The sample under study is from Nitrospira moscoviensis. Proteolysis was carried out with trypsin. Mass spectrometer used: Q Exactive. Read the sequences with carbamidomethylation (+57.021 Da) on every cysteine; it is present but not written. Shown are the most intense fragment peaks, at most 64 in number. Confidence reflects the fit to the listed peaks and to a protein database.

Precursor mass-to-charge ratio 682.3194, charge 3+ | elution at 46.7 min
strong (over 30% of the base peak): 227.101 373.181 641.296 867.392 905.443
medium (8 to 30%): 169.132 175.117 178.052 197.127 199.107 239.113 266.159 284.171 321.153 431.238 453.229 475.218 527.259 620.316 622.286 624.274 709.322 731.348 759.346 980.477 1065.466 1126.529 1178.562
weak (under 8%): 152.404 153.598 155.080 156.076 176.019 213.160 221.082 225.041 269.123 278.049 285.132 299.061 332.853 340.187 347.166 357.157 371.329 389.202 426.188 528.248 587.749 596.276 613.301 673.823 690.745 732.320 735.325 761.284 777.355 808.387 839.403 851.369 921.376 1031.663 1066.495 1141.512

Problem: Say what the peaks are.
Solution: y(2) (284.17), y(3) (431.24), y(5) (709.32), y(6) (808.39), y(7) (905.44), y(7)(2+) (453.23), y(8) (1065.47), y(9) (1178.56), b(3) (373.18), b(5) (527.26), b(6) (641.30), b(6)(2+) (321.15), b(8) (867.39), b(9) (980.48), y(2)-18 (266.16), y(4)-18 (528.25), b(6)-17 (624.27), a(6) (613.30), internal-PG (155.08), internal-PV-28 (169.13), internal-PV (197.13), internal-PE-28 (199.11), internal-PE (227.10), internal-PGN (269.12), internal-FH (285.13), internal-PEL (340.19), internal-CPV (357.16), internal-PVYD (475.22), internal-PVYDF (622.29), internal-PVYDFH (759.35)

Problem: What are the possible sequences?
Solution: RTDPGNPELCPVYDFHK (very strong, 99%)

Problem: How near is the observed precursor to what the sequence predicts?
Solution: m/z calculated: 682.3230. Resulting error: -5.3 ppm.

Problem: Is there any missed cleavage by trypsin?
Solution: 1, on the C-terminal side of R1.